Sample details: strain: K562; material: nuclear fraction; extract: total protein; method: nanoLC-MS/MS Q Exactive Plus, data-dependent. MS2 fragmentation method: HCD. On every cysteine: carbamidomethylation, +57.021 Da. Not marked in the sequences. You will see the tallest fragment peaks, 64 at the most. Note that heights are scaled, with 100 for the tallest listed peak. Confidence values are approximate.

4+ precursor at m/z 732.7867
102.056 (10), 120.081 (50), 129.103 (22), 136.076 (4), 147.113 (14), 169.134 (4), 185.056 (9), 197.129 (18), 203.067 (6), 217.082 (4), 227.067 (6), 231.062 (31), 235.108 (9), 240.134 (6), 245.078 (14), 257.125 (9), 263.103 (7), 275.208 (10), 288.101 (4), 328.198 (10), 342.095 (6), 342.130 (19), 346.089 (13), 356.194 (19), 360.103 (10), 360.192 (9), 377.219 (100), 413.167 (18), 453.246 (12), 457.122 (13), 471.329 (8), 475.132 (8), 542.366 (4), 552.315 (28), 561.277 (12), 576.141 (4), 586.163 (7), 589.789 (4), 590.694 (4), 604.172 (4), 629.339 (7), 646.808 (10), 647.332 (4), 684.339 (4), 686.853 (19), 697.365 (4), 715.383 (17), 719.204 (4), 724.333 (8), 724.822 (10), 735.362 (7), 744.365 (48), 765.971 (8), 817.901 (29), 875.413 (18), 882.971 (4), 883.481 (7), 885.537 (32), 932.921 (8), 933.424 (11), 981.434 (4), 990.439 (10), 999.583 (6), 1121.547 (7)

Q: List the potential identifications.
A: EDDDEDDDDDDFDDEEAEEKAPVKK - near certain

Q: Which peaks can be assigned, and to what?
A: [(102.056, "a1"), (120.081, "immonium F"), (129.103, "y1-H2O"), (147.113, "y1"), (217.082, "a2"), (227.067, "b2-H2O"), (245.078, "b2"), (275.208, "y2"), (342.095, "b3-H2O"), (346.089, "internal-DDD"), (360.103, "b3"), (457.122, "b4-H2O"), (471.329, "y4"), (475.132, "b4"), (542.366, "y5"), (586.163, "b5-H2O"), (604.172, "b5"), (629.339, "y11++"), (686.853, "y12++"), (719.204, "b6"), (735.362, "y13-H2O++"), (744.365, "y13++"), (817.901, "y14++"), (875.413, "y15++"), (932.921, "y16++"), (933.424, "y16++ iso1"), (981.434, "y17-H2O++"), (990.439, "y17++"), (999.583, "y9")]